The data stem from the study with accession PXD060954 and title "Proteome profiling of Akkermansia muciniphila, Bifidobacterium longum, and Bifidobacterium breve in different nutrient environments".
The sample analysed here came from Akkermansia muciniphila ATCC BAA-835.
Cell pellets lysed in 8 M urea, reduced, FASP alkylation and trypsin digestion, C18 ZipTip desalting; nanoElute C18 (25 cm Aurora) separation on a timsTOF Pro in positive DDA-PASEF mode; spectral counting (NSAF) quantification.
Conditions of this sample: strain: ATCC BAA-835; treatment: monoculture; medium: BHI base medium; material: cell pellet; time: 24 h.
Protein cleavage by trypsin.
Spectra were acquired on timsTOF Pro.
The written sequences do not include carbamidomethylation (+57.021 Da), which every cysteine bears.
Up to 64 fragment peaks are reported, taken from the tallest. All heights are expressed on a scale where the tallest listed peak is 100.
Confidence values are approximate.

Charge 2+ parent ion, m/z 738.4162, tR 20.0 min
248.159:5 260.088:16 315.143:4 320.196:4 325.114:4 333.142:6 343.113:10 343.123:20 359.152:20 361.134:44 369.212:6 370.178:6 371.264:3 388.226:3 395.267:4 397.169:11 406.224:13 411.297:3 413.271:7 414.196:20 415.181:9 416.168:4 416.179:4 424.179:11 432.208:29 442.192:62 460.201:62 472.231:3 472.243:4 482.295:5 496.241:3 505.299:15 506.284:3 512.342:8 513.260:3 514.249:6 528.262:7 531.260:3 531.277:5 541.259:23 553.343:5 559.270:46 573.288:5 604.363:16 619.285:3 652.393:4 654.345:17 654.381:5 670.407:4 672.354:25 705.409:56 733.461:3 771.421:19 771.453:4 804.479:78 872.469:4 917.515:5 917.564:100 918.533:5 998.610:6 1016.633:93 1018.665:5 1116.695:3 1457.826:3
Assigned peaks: y2+ (248.159), b3+ (260.088), a4+ (333.142), b4-H2O+ (343.123), b4+ (361.134), y4+ (406.224), internal VVLV (411.297), internal TVVL (413.271), a5+ (432.208), b5-H2O+ (442.192), b5+ (460.201), y5+ (505.299), a6+ (531.277), b6-H2O+ (541.259), b6+ (559.270), y6+ (604.363), b7-H2O+ (654.345), b7+ (672.354), y7+ (705.409), b8+ (771.421), y8+ (804.479), b9+ (872.469), y9+ (917.564), y10+ (1016.633)
Match: SGDTVVLVTVVSATK (prob. 0.99)
Chemical formula: C64H114N16O23
Share of listed intensity explained: 77%
Cleavages seen: 10 of 14
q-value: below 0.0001
Protein match: Polyribonucleotide nucleotidyltransferase (pnp, B2UNA9)
Residues: 34-48
Observed mass: 1474.818 Da
Order not shown by the fragments: S1-D3, S12-A13, T14-K15